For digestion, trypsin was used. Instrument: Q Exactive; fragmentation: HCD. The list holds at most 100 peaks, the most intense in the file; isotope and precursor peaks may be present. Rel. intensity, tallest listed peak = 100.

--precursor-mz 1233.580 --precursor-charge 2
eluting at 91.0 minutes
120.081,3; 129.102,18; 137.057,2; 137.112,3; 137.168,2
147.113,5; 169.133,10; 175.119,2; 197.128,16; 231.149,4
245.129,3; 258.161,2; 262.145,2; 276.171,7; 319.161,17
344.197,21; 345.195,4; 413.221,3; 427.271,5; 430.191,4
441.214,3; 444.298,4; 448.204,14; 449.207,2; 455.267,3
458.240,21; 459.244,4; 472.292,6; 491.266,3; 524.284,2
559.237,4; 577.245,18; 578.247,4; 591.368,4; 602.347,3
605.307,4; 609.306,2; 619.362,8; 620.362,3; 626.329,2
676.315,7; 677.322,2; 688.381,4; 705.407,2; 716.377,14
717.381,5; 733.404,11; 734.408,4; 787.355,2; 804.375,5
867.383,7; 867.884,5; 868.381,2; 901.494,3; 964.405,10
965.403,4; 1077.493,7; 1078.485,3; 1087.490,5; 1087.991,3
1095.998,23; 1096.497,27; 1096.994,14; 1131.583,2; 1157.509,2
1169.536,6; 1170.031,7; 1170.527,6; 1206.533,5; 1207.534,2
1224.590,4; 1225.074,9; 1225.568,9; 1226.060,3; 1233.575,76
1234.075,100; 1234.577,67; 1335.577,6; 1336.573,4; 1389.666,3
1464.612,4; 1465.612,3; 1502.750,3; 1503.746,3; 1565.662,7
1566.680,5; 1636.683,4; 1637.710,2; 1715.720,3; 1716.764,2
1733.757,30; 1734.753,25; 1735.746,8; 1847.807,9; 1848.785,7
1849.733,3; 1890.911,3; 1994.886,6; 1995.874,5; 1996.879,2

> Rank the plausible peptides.
KFPVFNPATEEELC(cam)QVEEGDK
Reliability: very strong, 99%

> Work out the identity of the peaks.
1234.075 (precursor++ M+1), 1233.575 (precursor++), 1234.577 (precursor++ M+2), 1733.757 (y15+), 1096.497 (y19++ M+1), 1734.753 (y15+ M+1), 1095.998 (y19++), 458.240 (int. PVFN), 344.197 (int. FPV), 129.102 (y1-H2O+), 577.245 (y5+), 319.161 (y3+), 197.128 (int. PV), 448.204 (y4+), 716.377 (b6-NH3+), 1096.994 (y19++ M+2), 733.404 (b6+), 964.405 (y8+), 169.133 (int. PV-CO), 1225.074 (precursor-NH3++), 1225.568 (precursor-NH3++ M+1), 1847.807 (y16+), 619.362 (b5+), 1735.746 (y15+ M+2), 676.315 (y6+), 867.383 (y15++), 1565.662 (y13+), 1170.031 (y20++ M+1), 276.171 (b2+), 1077.493 (y9+), 1170.527 (y20++ M+2), 1335.577 (y11+), 1169.536 (y20++), 1994.886 (y17+), 472.292 (b4+), 717.381 (b6-NH3+ M+1), 147.113 (y1+), 1995.874 (y17+ M+1), 867.884 (y15++ M+1), 1206.533 (y10+), 804.375 (y7+), 1087.490 (y19-NH3++), 591.368 (a5+), 559.237 (y5-H2O+), 430.191 (y4-H2O+), 1464.612 (y12+), 1224.590 (precursor-H2O++), 459.244 (int. PVFN M+1), 965.403 (y8+ M+1), 444.298 (a4+), 1336.573 (y11+ M+1), 578.247 (y5+ M+1), 1636.683 (y14+), 734.408 (b6+ M+1), 1502.750 (b13+), 1503.746 (b13+ M+1), 1087.991 (y19-NH3++ M+1), 1226.060 (precursor-NH3++ M+2), 491.266 (int. FPVF), 455.267 (b4-NH3+), 120.081 (immonium F), 901.494 (b8+), 245.129 (int. FP), 1389.666 (b12+), 1465.612 (y12+ M+1), 620.362 (b5+ M+1), 1715.720 (y15-H2O+), 262.145 (y2+), 868.381 (y15++ M+2), 677.322 (y6+ M+1), 787.355 (y7-NH3+), 1207.534 (y10+ M+1), 1131.583 (b10+), 449.207 (y4+ M+1), 258.161 (b2-H2O+), 1996.879 (y17+ M+2), 626.329 (int. PVFNPA), 705.407 (a6+)

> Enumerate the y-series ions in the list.
y1, y2, y3, y4, y5, y6, y7, y8, y9, y10, y11, y12, y13, y14, y15, y16, y17, y19 and y20.